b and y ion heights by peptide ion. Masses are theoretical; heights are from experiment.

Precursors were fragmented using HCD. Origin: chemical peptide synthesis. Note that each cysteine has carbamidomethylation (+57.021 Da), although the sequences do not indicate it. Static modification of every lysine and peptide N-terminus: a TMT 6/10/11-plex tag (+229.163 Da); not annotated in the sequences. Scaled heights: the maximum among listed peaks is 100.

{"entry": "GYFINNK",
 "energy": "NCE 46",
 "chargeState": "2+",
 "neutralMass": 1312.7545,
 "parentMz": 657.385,
 "ions": [[287.192, 85, "b1"], [376.276, 24, "y1"], [450.255, 100, "b2"], [490.319, 17, "y2"], [597.323, 72, "b3"], [604.362, 15, "y3"], [710.407, 11, "b4"], [717.446, 4, "y4"], [824.450, 6, "b5"]]}

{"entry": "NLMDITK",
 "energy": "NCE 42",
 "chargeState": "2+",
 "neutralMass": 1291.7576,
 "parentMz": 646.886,
 "ions": [[344.213, 100, "b1"], [376.276, 46, "y1"], [457.297, 45, "b2"], [477.323, 41, "y2"], [588.338, 18, "b3"], [590.407, 42, "y3"], [703.365, 94, "b4"], [705.434, 19, "y4"], [816.449, 12, "b5"], [836.475, 12, "y5"], [917.496, 5, "b6"], [949.559, 6, "y6"]]}

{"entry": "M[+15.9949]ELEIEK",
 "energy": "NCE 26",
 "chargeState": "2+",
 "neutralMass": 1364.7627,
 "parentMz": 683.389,
 "ions": [[376.276, 100, "y1"], [377.206, 47, "b1"], [505.318, 51, "y2"], [506.248, 50, "b2"], [618.402, 77, "y3"], [619.332, 30, "b3"], [747.445, 49, "y4"], [748.375, 45, "b4"], [860.529, 60, "y5"], [989.572, 42, "y6"], [990.502, 38, "b6"]]}

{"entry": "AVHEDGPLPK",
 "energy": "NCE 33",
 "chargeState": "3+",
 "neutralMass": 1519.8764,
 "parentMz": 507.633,
 "ions": [[237.168, 10, "y2(2+)"], [269.171, 13, "b3(2+)"], [301.207, 2, "b1"], [333.692, 9, "b4(2+)"], [376.276, 11, "y1"], [391.206, 22, "b5(2+)"], [400.276, 11, "b2"], [419.716, 36, "b6(2+)"], [468.243, 53, "b7(2+)"], [473.328, 100, "y2"], [524.785, 10, "b8(2+)"], [537.335, 12, "b3"], [586.413, 6, "y3"], [666.377, 3, "b4"], [683.465, 4, "y4"], [740.487, 7, "y5"], [781.404, 6, "b5"], [838.426, 8, "b6"], [855.514, 3, "y6"]]}

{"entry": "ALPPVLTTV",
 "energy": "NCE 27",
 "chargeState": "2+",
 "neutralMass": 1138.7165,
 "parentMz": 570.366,
 "ions": [[118.086, 1, "y1"], [219.134, 45, "y2"], [301.207, 2, "b1"], [320.182, 17, "y3"], [414.291, 30, "b2"], [433.266, 3, "y4"], [511.344, 6, "b3"], [707.465, 100, "b5"], [726.440, 1, "y7"], [820.549, 64, "b6"], [921.597, 26, "b7"]]}

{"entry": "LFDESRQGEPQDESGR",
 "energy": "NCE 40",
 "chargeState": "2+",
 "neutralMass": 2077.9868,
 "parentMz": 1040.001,
 "ions": [[175.119, 39, "y1"], [232.140, 9, "y2"], [319.172, 47, "y3"], [343.254, 44, "b1"], [448.215, 100, "y4"], [490.323, 16, "b2"], [563.242, 9, "y5"], [605.350, 73, "b3"], [629.792, 3, "y11(2+)"], [646.328, 9, "b9(2+)"], [673.308, 17, "y12(2+)"], [691.301, 3, "y6"], [694.854, 1, "b10(2+)"], [734.392, 25, "b4"], [737.829, 32, "y13(2+)"], [758.883, 3, "b11(2+)"], [788.353, 84, "y7"], [795.343, 3, "y14(2+)"], [816.397, 21, "b12(2+)"], [821.424, 9, "b5"], [868.877, 2, "y15(2+)"], [880.918, 3, "b13(2+)"], [924.434, 2, "b14(2+)"], [952.945, 6, "b15(2+)"], [974.417, 20, "y9"], [977.525, 11, "b6"], [1102.476, 13, "y10"], [1105.584, 2, "b7"], [1162.605, 4, "b8"], [1291.648, 19, "b9"], [1388.701, 2, "b10"], [1474.652, 4, "y13"], [1516.759, 2, "b11"], [1631.786, 14, "b12"]]}

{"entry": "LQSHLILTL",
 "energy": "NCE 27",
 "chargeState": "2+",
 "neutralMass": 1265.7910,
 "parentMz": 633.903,
 "ions": [[233.150, 8, "y2"], [346.234, 5, "y3"], [348.206, 20, "b4(2+)"], [404.748, 75, "b5(2+)"], [459.318, 2, "y4"], [461.290, 100, "b6(2+)"], [517.832, 76, "b7(2+)"], [558.345, 1, "b3"], [568.355, 28, "b8(2+)"], [695.404, 5, "b4"], [808.488, 5, "b5"], [921.572, 5, "b6"], [1034.656, 1, "b7"]]}

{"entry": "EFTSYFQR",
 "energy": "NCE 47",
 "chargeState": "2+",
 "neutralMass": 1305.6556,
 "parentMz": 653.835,
 "ions": [[175.119, 100, "y1"], [303.178, 12, "y2"], [359.213, 74, "b1"], [450.246, 6, "y3"], [506.281, 28, "b2"], [607.329, 30, "b3"], [613.309, 4, "y4"], [694.361, 34, "b4"], [700.341, 4, "y5"], [801.389, 3, "y6"], [857.424, 5, "b5"], [948.457, 4, "y7"]]}

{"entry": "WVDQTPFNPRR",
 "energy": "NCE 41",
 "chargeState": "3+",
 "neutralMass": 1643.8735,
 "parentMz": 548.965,
 "ions": [[175.119, 43, "y1"], [214.640, 5, "y3(2+)"], [271.662, 3, "y4(2+)"], [345.196, 3, "y5(2+)"], [393.722, 20, "y6(2+)"], [416.250, 31, "b1"], [428.273, 9, "y3"], [444.246, 3, "y7(2+)"], [508.275, 21, "y8(2+)"], [515.318, 29, "b2"], [542.316, 5, "y4"], [565.789, 2, "y9(2+)"], [615.323, 5, "y10(2+)"], [630.345, 100, "b3"], [689.384, 5, "y5"], [735.888, 3, "b10(2+)"], [758.403, 28, "b4"], [786.437, 19, "y6"], [859.451, 15, "b5"], [887.485, 2, "y7"], [1015.543, 2, "y8"], [1130.570, 2, "y9"]]}

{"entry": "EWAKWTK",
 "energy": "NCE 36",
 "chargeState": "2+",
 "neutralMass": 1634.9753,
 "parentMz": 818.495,
 "ions": [[359.213, 75, "b1"], [376.276, 88, "y1"], [477.323, 47, "y2"], [510.834, 14, "y4(2+)"], [545.292, 41, "b2"], [616.329, 31, "b3"], [639.392, 100, "y6(2+)"], [663.403, 65, "y3"], [973.587, 56, "b4"], [1020.661, 29, "y4"], [1091.698, 32, "y5"], [1159.666, 21, "b5"], [1260.714, 30, "b6"], [1277.777, 45, "y6"]]}

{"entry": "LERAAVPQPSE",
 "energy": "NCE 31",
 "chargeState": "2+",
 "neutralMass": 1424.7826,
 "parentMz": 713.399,
 "ions": [[148.060, 1, "y1"], [235.092, 11, "y2"], [332.145, 100, "y3"], [343.254, 4, "b1"], [385.740, 2, "b5(2+)"], [435.274, 10, "b6(2+)"], [460.204, 1, "y4"], [472.297, 3, "b2"], [483.800, 11, "b7(2+)"], [547.830, 73, "b8(2+)"], [557.257, 29, "y5"], [596.356, 12, "b9(2+)"], [628.398, 2, "b3"], [639.872, 28, "b10(2+)"], [656.325, 3, "y6"], [699.435, 1, "b4"], [770.472, 7, "b5"], [869.541, 40, "b6"], [954.500, 2, "y9"], [966.593, 1, "b7"], [1083.543, 2, "y10"], [1094.652, 31, "b8"]]}